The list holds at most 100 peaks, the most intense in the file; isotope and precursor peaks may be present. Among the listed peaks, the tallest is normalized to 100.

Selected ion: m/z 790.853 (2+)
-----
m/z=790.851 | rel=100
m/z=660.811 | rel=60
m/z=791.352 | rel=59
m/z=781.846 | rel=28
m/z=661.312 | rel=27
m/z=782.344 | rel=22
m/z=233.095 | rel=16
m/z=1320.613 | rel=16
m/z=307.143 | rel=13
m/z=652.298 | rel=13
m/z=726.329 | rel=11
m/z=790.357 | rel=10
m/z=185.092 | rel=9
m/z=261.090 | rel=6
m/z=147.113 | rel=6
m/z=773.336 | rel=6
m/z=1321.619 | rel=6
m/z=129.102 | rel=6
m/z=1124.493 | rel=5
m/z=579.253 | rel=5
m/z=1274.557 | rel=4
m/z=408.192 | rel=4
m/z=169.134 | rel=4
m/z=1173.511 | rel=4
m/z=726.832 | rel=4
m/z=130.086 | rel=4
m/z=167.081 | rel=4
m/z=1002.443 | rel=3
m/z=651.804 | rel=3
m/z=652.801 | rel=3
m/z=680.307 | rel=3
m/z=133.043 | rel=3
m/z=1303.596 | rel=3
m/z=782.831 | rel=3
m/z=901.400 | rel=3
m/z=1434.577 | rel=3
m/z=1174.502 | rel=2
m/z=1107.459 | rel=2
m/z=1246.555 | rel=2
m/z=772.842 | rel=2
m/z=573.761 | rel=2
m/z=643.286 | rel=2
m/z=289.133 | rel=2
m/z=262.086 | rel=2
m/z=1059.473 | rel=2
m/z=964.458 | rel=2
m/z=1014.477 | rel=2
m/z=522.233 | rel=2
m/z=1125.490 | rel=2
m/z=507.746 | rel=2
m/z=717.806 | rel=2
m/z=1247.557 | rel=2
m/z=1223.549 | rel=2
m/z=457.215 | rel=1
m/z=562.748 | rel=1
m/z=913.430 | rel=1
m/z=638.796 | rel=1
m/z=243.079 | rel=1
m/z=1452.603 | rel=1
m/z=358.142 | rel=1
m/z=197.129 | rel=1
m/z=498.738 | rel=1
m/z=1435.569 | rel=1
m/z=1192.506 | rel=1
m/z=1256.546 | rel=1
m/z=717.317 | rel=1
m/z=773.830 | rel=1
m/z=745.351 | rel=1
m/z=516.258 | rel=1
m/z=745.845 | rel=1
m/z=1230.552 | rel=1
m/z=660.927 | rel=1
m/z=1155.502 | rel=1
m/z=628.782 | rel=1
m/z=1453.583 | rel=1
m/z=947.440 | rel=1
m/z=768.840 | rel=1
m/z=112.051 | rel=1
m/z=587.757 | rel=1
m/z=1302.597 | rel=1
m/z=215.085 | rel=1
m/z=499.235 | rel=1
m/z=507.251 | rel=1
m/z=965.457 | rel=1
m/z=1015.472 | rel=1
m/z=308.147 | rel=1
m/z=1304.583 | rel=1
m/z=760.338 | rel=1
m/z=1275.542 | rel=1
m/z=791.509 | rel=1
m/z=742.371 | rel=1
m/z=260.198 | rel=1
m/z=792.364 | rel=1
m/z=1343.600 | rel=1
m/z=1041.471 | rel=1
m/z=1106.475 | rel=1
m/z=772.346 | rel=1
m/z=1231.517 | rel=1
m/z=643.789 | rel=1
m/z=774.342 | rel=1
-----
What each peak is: {"147.113": "y1 +K", "307.143": "y2 +C[Carbamidomethyl]", "408.192": "y3 +T", "522.233": "y4 +N", "579.253": "y5 +G", "680.307": "y6 +T", "964.458": "y8 +RQ", "1124.493": "y9 +C[Carbamidomethyl]", "562.748": "y9^2", "1223.549": "y10 +V", "1320.613": "y11 +P", "660.811": "y11^2", "726.329": "y12^2 +M", "261.090": "b2 +EM", "358.142": "b3 +P", "457.215": "b4 +V", "773.336": "b6 +C[Carbamidomethyl]R", "901.400": "b7 +Q", "1002.443": "b8 +T", "1059.473": "b9 +G", "1173.511": "b10 +N", "1274.557": "b11 +T", "1434.577": "b12 +C[Carbamidomethyl]", "717.806": "b12^2", "129.102": "y1-H2O", "130.086": "y1-NH3", "289.133": "y2-H2O", "947.440": "y8-NH3", "1106.475": "y9-H2O", "1107.459": "y9-NH3", "1302.597": "y11-H2O", "1303.596": "y11-NH3", "651.804": "y11-H2O^2", "652.298": "y11-NH3^2", "717.317": "y12-H2O^2", "243.079": "b2-H2O", "1041.471": "b9-H2O", "1155.502": "b10-H2O", "1256.546": "b11-H2O", "628.782": "b11-H2O^2", "233.095": "a2", "745.351": "a6", "781.846": "parent-H2O^2", "790.851": "parent^2", "169.134": "int(PV-CO)", "197.129": "int(PV)", "262.086": "int(TC[Carbamidomethyl])", "133.043": "immonium C(cam)", "308.147": "y2 13C", "652.801": "y11-NH3^2 13C", "661.312": "y11^2 13C", "726.832": "y12^2 13C", "774.342": "b6 13C", "782.344": "parent-H2O^2 13C", "791.352": "parent^2 13C", "965.457": "y8 13C", "1125.490": "y9 13C", "1321.619": "y11 13C", "1435.569": "b12 13C"}
Leading candidate: EMPVC[Carbamidomethyl]RQTGNTC[Carbamidomethyl]K
ID confidence: very strong, 99%
Modified residues: carbamidomethylation on C5 and carbamidomethylation on C12 | Molecular formula: C61H105N21O22S3 | Calculated mass: 1579.6905 Da | Matched intensity: 87% | Bond coverage: 12 of 12 | From protein: Synaptophysin (SYP, P08247) | Location: 179-191 | Taxon: Homo sapiens

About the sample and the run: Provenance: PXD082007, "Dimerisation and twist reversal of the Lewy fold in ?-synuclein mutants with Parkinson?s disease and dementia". The sample under study is from Homo sapiens. Sample conditions: material: brain; extract: sarkosyl-insoluble fraction; clinical group: Parkinson's disease; method: label-free LC-MS/MS, Q Exactive Plus. The protease used was trypsin. Method used for fragmentation: HCD.